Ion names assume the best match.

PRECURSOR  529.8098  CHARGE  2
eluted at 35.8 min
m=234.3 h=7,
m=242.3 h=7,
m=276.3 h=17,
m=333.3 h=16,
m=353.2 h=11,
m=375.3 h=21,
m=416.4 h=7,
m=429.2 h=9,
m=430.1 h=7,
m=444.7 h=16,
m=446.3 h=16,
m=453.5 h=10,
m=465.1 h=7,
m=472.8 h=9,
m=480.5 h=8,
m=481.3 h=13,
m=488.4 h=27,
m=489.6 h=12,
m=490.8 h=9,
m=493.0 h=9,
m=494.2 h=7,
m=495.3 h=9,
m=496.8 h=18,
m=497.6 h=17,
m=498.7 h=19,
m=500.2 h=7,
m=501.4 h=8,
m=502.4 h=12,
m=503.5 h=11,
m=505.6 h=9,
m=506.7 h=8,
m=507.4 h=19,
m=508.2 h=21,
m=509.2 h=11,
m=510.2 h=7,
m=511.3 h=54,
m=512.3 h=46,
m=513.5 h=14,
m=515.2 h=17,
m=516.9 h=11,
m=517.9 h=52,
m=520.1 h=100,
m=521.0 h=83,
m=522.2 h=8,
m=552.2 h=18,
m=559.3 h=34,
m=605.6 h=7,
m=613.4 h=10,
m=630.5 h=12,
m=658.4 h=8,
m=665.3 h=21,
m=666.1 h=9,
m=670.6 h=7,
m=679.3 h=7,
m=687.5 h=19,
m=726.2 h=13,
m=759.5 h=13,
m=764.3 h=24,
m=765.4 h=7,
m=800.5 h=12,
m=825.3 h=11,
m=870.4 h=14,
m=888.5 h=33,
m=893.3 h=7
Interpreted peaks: y2 +SK 234.3, y3 +V 333.3, y4 +I 446.3, y5 +L 559.3, y6 +A 630.5, y7 +E 759.5, y8 +E 888.5, y9²⁺ +A 480.5, b4 429.2, b5 +A 500.2, b6 +L 613.4, b8 +IV 825.3
Peptide: VAEEALIVSK 0.99
Modifications: none | Calculated monoisotopic mass: 1057.6019 Da | Matched intensity: 16% | Neutral mass: 1057.605 Da | Order not shown by the fragments: S9-K10

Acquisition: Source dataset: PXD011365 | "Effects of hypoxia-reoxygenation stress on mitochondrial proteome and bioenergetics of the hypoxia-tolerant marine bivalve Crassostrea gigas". This sample is of Magallana gigas origin. The protein sample was treated with trypsin for digestion. How were the ions fragmented? By CID. Expect fragment mass errors of up to 0.5 m/z.